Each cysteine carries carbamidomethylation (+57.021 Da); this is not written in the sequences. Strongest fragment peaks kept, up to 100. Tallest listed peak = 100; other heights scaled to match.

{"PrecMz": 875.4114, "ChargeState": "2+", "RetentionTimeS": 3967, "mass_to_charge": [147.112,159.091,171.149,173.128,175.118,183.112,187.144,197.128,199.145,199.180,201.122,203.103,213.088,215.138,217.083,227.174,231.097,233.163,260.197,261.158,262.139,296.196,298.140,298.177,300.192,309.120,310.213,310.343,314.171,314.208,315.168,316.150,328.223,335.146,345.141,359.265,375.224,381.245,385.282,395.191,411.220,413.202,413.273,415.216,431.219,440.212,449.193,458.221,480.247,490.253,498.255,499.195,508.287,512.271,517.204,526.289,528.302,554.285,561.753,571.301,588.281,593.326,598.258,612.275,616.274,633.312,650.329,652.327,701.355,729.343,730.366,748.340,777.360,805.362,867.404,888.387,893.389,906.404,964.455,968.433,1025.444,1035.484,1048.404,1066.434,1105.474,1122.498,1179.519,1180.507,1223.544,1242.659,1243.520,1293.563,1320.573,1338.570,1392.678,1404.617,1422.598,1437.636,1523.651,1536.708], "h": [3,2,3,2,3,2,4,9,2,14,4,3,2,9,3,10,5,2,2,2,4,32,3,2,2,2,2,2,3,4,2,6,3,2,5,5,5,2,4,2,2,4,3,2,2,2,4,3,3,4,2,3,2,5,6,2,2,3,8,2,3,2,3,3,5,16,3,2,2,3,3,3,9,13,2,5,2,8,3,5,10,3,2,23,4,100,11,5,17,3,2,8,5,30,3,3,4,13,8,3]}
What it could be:
1. ILTENLCEGTEDLDK | high
Modified residues: only the fixed ones
Formula: C72H120N18O30S
Mass error: -3.2 ppm
Intensity explained: 24%
Bond coverage: 11 of 14
Protein match: Intermembrane lipid transfer protein VPS13C (VPS13C, Q709C8)
Precursor neutral mass: 1748.808 Da
Order taken from the database: G9-E11
Peak annotations:
y1 147.112
y2 262.139
y3 375.224
y4 490.253
y7 777.360
y8 906.404
y9 1066.434
y10 1179.519
y11 1293.563
y12 1422.598
y13 1523.651
b2 227.174
b3 328.223
b5 571.301
y8-H2O 888.387
b3-H2O 310.213
b5-NH3 554.285
a2 199.180
int. TEN 345.141
int. LTEN 458.221
int. ENLC 517.204
Probable second peptide in the scan: LTVVDTPGYGDAINCR (2+, m/z 875.92): y1 175.118, b2 215.138, b3 314.208, y2 335.146, b4 413.273, y3 449.193, b5 528.302, y5 633.312, y6 748.340, y7 805.362, y9 1025.444, y10 1122.498, y11 1223.544, y12 1338.570, y13 1437.636, y14 1536.708

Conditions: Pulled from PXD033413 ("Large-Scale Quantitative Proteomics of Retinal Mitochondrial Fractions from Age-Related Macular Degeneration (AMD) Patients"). Organism(s): Homo sapiens. The peptides come from proteins digested with trypsin. These spectra were measured on Orbitrap Fusion Lumos.